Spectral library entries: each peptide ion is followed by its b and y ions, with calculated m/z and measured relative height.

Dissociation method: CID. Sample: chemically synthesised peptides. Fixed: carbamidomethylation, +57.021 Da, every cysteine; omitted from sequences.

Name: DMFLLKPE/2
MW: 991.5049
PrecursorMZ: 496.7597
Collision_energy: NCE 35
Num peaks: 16
148.060 5 y1
245.113 73 y2
247.075 27 b2
300.192 1 y5^2+
373.208 100 y3
394.143 56 b3
423.233 8 b7^2+
439.246 4 y7^2+
486.292 76 y4
507.227 34 b4
599.376 55 y5
620.311 96 b5
746.445 71 y6
748.406 54 b6
845.459 12 b7
877.485 1 y7

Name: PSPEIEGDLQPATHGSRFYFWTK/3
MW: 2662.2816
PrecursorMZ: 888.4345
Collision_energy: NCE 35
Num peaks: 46
282.145 1 b3
411.187 3 b4
434.240 2 y3
524.271 5 b5
524.274 5 y7^2+
581.308 2 y4
596.301 2 y9^2+
653.314 7 b6
664.830 2 y10^2+
710.336 1 b7
715.354 2 y11^2+
744.372 2 y5
750.873 1 y12^2+
765.365 1 b15^2+
799.399 56 y13^2+
825.362 8 b8
863.428 10 y14^2+
891.440 1 y6
919.970 45 y15^2+
938.447 2 b9
960.466 1 b18^2+
977.484 17 y16^2+
1005.995 87 y17^2+
1041.998 3 b19^2+
1047.541 1 y7
1066.505 5 b10
1070.516 100 y18^2+
1115.532 3 b20^2+
1127.058 70 y19^2+
1134.573 1 y8
1163.558 1 b11
1191.579 20 y20^2+
1191.595 20 y9
1208.572 6 b21^2+
1234.595 1 b12
1240.106 75 y21^2+
1259.095 4 b22^2+
1283.622 8 y22^2+
1328.653 1 y10
1335.643 1 b13
1429.701 1 y11
1472.702 1 b14
1500.738 1 y12
1597.791 2 y13
1725.850 1 y14
1838.934 1 y15

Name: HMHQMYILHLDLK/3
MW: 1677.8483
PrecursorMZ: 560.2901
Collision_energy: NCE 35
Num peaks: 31
188.116 1 y3^2+
260.197 20 y2
267.616 4 b4^2+
269.107 7 b2
313.187 2 y5^2+
333.136 6 b5^2+
369.729 2 y6^2+
375.224 2 y3
406.166 2 b3
414.668 10 b6^2+
426.271 2 y7^2+
471.210 10 b7^2+
488.308 8 y4
527.752 30 b8^2+
534.224 14 b4
573.323 2 y9^2+
596.281 5 b9^2+
625.367 7 y5
637.352 3 y10^2+
652.823 2 b10^2+
665.265 4 b5
705.882 15 y11^2+
710.337 100 b11^2+
738.451 10 y6
771.402 8 y12^2+
828.328 3 b6
851.535 5 y7
941.412 3 b7
1014.598 3 y8
1054.496 2 b8
1145.639 1 y9

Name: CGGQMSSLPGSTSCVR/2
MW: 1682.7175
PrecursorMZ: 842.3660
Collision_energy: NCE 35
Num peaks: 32
274.187 1 y2
275.081 1 b3
403.139 4 b4
434.218 1 y3
521.250 3 y4
532.264 1 y10^2+
534.180 5 b5
575.780 2 y11^2+
621.212 3 b6
622.298 10 y5
641.300 1 y12^2+
705.329 4 y13^2+
708.244 5 b7
709.330 5 y6
733.840 7 y14^2+
762.351 3 y15^2+
766.351 7 y7
821.328 31 b8
863.404 100 y8
918.381 1 b9
975.402 2 b10
976.488 10 y9
1062.434 1 b11
1063.520 11 y10
1150.552 13 y11
1163.482 2 b12
1250.514 1 b13
1281.593 4 y12
1409.651 3 y13
1410.545 2 b14
1466.673 1 y14
1509.613 3 b15

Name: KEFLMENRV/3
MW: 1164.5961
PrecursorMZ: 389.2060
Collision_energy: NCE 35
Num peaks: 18
118.086 2 y1
194.619 1 y3^2+
203.110 1 b3^2+
258.145 2 b2
259.140 9 y4^2+
274.187 3 y2
324.660 32 y5^2+
325.173 32 b5^2+
389.694 1 b6^2+
405.213 6 b3
446.715 2 b7^2+
517.273 69 y4
518.297 100 b4
519.258 23 y8^2+
524.766 11 b8^2+
648.313 5 y5
649.338 15 b5
778.380 1 b6

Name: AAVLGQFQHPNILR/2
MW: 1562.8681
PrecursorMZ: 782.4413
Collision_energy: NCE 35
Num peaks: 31
242.150 9 b3
288.203 11 y2
355.234 7 b4
401.287 5 y3
412.255 5 b5
439.254 1 y7^2+
515.330 6 y4
525.280 2 b10^2+
540.314 8 b6
582.301 4 b11^2+
605.328 24 y10^2+
612.383 100 y5
638.844 5 b12^2+
661.870 38 y11^2+
687.382 8 b7
695.385 3 b13^2+
711.404 24 y12^2+
749.442 66 y6
815.441 11 b8
877.500 19 y7
952.500 46 b9
1024.569 30 y8
1049.553 5 b10
1152.627 10 y9
1163.596 3 b11
1209.649 45 y10
1276.680 6 b12
1322.733 15 y11
1389.764 13 b13
1421.801 1 y12
1492.838 1 y13

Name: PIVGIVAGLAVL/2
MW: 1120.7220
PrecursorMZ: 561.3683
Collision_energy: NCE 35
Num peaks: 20
211.144 19 b2
231.170 7 y2
302.207 2 y3
310.213 1 b3
367.234 2 b4
415.292 3 y4
472.313 7 y5
480.318 5 b5
543.350 87 y6
579.386 2 b6
642.419 4 y7
650.424 2 b7
707.445 1 b8
755.503 1 y8
812.524 1 y9
820.529 1 b9
891.566 19 b10
911.592 100 y10
990.635 20 b11
1024.677 1 y11

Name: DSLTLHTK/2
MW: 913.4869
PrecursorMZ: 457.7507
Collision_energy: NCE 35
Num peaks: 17
147.113 2 y1
203.066 10 b2
248.160 17 y2
300.179 1 y5^2+
316.150 5 b3
334.174 1 b6^2+
356.721 29 y6^2+
385.219 16 y3
400.237 57 y7^2+
417.198 11 b4
498.303 29 y4
530.282 2 b5
599.351 100 y5
667.341 19 b6
712.435 21 y6
768.389 9 b7
799.467 1 y7